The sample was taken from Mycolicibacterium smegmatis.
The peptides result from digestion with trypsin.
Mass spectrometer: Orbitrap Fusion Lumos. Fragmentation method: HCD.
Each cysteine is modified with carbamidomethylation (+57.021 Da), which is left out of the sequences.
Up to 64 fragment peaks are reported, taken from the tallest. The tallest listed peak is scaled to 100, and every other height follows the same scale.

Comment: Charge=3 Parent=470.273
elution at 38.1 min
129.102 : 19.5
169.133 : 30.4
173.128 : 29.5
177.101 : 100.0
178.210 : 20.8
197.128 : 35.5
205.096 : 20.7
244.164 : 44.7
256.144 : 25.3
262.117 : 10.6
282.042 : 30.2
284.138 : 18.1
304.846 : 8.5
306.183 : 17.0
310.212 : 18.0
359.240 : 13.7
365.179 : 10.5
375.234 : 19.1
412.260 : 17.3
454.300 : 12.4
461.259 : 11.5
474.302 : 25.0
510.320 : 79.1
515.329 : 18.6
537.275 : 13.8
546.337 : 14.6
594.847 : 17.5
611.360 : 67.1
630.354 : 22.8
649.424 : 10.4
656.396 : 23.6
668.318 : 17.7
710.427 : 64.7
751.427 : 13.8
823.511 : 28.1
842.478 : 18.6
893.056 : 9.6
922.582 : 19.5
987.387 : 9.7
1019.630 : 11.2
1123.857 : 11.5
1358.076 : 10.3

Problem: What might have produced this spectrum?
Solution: GFNAPVIVHVVTR [0.99]

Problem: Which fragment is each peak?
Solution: int. PV-CO (169.133), a2 (177.101), int. PV (197.128), b2 (205.096), int. FN (262.117), y5++ (306.183), int. PVI (310.212), y3 (375.234), y7++ (412.260), y4 (474.302), y9++ (510.320), int. PVIVH (546.337), y5 (611.360), y6 (710.427), y7 (823.511), y8 (922.582), y9 (1019.630)